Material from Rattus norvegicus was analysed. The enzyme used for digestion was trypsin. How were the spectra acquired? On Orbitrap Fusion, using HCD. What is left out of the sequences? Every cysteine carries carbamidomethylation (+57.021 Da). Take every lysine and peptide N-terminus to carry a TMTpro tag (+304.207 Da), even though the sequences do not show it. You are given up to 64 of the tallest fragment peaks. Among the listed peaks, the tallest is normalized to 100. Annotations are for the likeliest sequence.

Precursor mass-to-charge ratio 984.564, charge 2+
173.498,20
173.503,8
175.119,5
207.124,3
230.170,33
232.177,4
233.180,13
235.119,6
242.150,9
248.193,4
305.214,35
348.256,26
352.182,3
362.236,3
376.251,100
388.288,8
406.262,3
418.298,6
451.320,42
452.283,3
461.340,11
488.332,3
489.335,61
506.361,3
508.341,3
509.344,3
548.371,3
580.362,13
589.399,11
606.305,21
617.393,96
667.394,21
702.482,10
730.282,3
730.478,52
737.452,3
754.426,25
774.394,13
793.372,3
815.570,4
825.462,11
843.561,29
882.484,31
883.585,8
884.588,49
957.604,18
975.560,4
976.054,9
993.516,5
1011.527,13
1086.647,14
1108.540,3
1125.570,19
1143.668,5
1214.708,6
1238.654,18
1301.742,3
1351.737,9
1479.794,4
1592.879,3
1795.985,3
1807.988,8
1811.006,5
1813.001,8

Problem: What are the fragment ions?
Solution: 451.320 = y1 +K, 580.362 = y2 +E, 667.394 = y3 +S, 754.426 = y4 +S, 825.462 = y5 +A, 882.484 = y6 +G, 1011.527 = y7 +E, 1125.570 = y8 +N, 1238.654 = y9 +L, 1351.737 = y10 +I, 1479.794 = y11 +Q, 1592.879 = y12 +I, 376.251 = b1 +A, 489.335 = b2 +I, 617.393 = b3 +Q, 730.478 = b4 +I, 843.561 = b5 +L, 957.604 = b6 +N, 1086.647 = b7 +E, 1143.668 = b8 +G, 1214.708 = b9 +A, 1301.742 = b10 +S, 993.516 = y7-H2O, 1108.540 = y8-NH3, 348.256 = a1, 461.340 = a2, 589.399 = a3, 702.482 = a4, 815.570 = a5, 975.560 = precursor-H2O++, 976.054 = precursor-NH3++, 242.150 = int(IQ), 305.214 = whole tag

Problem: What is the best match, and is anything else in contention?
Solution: AIQILNEGASSEK
Probability: 0.99

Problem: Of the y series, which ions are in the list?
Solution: y1, y2, y3, y4, y5, y6, y7, y8, y9, y10, y11 and y12.